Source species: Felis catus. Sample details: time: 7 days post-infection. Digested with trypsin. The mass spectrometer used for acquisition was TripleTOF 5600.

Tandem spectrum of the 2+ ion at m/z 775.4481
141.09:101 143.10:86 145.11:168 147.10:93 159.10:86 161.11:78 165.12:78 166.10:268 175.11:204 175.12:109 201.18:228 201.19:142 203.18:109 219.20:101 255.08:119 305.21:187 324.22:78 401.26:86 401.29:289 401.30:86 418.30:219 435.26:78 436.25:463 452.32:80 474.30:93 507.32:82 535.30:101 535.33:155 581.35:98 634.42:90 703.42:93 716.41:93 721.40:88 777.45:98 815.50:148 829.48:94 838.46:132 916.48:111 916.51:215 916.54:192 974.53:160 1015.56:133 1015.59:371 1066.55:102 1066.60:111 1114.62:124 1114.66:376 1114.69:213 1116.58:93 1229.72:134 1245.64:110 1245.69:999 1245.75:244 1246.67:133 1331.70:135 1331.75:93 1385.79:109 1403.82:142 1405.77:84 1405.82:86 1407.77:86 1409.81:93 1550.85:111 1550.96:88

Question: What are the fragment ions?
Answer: 401.29 -> y3 +LLR, 829.48 -> y7, 916.51 -> y8 +S, 1015.59 -> y9 +V, 1114.66 -> y10 +V, 436.25 -> b1 +(itraq8)-M, 535.33 -> b2 +V, 703.42 -> b4-18, 507.32 -> a2

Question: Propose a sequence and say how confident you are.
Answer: (itraq8)-MVVSIAEDLLR, confident